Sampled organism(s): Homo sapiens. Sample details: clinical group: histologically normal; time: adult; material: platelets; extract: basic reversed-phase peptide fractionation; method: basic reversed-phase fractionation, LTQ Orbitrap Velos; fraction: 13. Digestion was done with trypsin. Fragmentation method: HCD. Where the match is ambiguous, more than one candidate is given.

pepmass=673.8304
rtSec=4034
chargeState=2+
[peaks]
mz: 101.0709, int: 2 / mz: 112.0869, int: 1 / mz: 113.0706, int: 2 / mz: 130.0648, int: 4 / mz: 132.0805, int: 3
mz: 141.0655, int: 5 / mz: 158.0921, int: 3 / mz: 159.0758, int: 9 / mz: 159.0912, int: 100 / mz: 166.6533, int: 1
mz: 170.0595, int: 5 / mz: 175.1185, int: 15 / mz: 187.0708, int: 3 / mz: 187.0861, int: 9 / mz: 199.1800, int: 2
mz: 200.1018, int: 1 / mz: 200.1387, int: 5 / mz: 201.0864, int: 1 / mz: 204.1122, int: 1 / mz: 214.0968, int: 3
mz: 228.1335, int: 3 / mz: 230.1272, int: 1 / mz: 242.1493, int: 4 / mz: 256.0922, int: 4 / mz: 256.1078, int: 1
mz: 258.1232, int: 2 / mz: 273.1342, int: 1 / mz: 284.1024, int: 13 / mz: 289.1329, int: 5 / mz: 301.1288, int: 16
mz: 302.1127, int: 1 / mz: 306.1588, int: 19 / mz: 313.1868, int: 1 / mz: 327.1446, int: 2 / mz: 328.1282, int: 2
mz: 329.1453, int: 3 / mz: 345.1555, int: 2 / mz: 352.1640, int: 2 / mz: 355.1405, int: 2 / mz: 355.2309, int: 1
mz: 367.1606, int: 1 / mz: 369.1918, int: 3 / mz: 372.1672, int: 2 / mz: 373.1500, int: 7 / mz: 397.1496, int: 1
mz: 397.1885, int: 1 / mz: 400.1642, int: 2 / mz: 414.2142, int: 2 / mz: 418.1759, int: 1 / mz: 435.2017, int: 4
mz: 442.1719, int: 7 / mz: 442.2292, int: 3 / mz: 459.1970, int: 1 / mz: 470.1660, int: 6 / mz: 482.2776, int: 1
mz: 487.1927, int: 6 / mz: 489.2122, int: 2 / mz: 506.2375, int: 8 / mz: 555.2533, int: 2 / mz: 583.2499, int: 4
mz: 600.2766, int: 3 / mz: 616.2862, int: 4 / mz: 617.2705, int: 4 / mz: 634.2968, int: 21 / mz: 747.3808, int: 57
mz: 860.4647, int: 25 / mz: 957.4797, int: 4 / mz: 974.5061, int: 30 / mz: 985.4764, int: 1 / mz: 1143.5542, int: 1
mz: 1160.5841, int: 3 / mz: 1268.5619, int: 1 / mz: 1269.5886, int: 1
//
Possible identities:
- N(deam)AWNIIQAEMR	confident, 99%
Modifications: deamidation on N1
Chemical formula: C58H91N17O18S
Calculated monoisotopic mass: 1345.6449 Da
Precursor mass error: +1.0 ppm
Measured neutral mass: 1345.646 Da
Residues whose order the peaks leave open: N1-A2
Fragment matches:
101.0709 → imm(Q)
112.0869 → imm(R-NH3)
158.0921 → y1-NH3+
159.0758 → a2+
159.0912 → imm(W)
175.1185 → y1+
187.0708 → b2+
200.1018 → QA internal
200.1387 → NI-CO internal
201.0864 → AE internal
228.1335 → NI internal
230.1272 → AW-CO internal
242.1493 → IQ internal
258.1232 → AW internal
273.1342 → WN-CO internal
289.1329 → y2-NH3+
301.1288 → WN internal
306.1588 → y2+
313.1868 → IQA internal
329.1453 → QAE internal
345.1555 → a3+
355.1405 → b3-H2O+
355.2309 → IIQ internal
372.1672 → AWN internal
373.1500 → b3+
414.2142 → WNI internal
418.1759 → y3-NH3+
435.2017 → y3+
442.2292 → IQAE internal
459.1970 → a4+
470.1660 → b4-NH3+
487.1927 → b4+
489.2122 → y4-NH3+
506.2375 → y4+
583.2499 → b5-NH3+
600.2766 → b5+
616.2862 → y5-H2O+
617.2705 → y5-NH3+
634.2968 → y5+
747.3808 → y6+
860.4647 → y7+
957.4797 → y8-NH3+
974.5061 → y8+
1143.5542 → y9-NH3+
1160.5841 → y9+